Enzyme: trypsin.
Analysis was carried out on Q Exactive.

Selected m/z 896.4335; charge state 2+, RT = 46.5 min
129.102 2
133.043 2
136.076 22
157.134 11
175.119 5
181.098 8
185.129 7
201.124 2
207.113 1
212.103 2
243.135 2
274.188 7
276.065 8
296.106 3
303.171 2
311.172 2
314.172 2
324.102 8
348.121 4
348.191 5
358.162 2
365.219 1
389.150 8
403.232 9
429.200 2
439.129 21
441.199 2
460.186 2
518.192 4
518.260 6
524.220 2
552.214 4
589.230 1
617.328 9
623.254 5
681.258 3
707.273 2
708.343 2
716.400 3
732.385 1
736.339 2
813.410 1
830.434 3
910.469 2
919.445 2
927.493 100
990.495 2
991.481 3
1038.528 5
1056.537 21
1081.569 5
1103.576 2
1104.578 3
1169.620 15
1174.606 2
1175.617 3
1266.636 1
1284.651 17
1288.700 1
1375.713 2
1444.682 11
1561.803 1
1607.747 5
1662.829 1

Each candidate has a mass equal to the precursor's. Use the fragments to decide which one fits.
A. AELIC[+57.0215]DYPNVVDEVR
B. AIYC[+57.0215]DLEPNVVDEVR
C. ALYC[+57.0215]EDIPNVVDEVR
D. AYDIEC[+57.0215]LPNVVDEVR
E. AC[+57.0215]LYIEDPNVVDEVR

Choose B, AIYC[+57.0215]DLEPNVVDEVR. Looking at matched b and y ions, we get 9 for A, 17 for B, 13 for C, 8 for D and 9 for E.

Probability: 99%
What each peak is:
133.043,immonium C(cam)
136.076,immonium Y
157.134,a2
175.119,y1
185.129,b2
212.103,int(PN)
243.135,int(LE)
274.188,y2
276.065,int(C[+57.0215]D)
296.106,int(YC[+57.0215]-CO)
311.172,int(PNV)
314.172,int(VVD)
324.102,int(YC[+57.0215])
348.191,b3
358.162,int(DLE)
389.150,int(C[+57.0215]DL)
403.232,y3
439.129,int(YC[+57.0215]D)
518.192,int(C[+57.0215]DLE)
518.260,y4
552.214,int(IYC[+57.0215]D)
617.328,y5
623.254,b5
708.343,a6
716.400,y6
736.339,b6
813.410,y7-NH3
830.434,y7
910.469,y8-NH3
927.493,y8
1038.528,y9-H2O
1056.537,y9
1169.620,y10
1266.636,y11-H2O
1284.651,y11
1444.682,y12
1607.747,y13